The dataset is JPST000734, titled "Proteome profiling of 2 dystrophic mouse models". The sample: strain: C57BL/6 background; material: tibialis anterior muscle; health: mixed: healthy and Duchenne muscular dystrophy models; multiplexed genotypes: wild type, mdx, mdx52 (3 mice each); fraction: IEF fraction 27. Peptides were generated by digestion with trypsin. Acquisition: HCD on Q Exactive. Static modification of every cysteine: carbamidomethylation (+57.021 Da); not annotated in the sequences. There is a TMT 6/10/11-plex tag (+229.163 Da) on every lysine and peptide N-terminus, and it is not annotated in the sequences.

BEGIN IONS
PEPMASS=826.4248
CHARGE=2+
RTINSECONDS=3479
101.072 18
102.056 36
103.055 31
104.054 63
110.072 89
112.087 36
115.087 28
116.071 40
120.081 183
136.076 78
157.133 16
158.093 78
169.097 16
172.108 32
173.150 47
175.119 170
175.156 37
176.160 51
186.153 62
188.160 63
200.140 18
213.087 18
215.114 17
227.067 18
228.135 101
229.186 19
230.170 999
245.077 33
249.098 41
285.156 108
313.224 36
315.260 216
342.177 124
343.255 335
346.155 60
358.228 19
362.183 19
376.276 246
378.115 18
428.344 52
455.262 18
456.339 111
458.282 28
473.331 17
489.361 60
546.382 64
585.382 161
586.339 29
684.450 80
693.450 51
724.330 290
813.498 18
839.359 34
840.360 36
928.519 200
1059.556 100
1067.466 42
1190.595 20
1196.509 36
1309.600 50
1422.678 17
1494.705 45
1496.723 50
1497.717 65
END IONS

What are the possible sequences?
1) LIEVEDMMVMGR - high

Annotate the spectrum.
102.056 imm E, 104.054 imm M, 112.087 imm R-NH3, 158.093 y1-NH3, 175.119 y1, 215.114 y2-NH3, 227.067 internal-ED-H2O, 230.170 intact tag, 245.077 internal-ED, 315.260 a1, 343.255 b1, 346.155 y3-NH3, 378.115 internal-DMM, 428.344 a2, 456.339 b2, 585.382 b3, 684.450 b4, 724.330 y6, 813.498 b5, 839.359 y7, 840.360 y7+i, 928.519 b6, 1059.556 b7, 1067.466 y9, 1190.595 b8, 1196.509 y10, 1309.600 y11